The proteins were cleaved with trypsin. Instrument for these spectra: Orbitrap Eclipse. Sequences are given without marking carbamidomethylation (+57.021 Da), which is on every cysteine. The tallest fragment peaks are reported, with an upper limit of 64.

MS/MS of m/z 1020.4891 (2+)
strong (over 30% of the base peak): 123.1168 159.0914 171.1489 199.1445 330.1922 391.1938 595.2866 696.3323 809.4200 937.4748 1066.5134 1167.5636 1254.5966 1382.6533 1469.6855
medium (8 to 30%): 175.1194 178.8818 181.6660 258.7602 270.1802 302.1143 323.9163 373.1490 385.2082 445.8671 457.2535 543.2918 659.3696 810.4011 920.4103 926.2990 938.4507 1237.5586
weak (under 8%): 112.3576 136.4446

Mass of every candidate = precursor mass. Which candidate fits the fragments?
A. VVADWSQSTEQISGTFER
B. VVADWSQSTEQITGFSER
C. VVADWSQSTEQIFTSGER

B fits best. For the b and y ions, the match counts are 12 for A, 14 for B and 12 for C.

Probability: 99%
Peak labels: 159.0914 [Imm-W], 171.1489 [a2], 175.1194 [y1], 199.1445 [b2], 270.1802 [b3], 302.1143 [int(DW)], 373.1490 [int(ADW)], 385.2082 [b4], 391.1938 [y3], 595.2866 [y5], 696.3323 [y6], 809.4200 [y7], 937.4748 [y8], 1066.5134 [y9], 1167.5636 [y10], 1254.5966 [y11], 1382.6533 [y12], 1469.6855 [y13]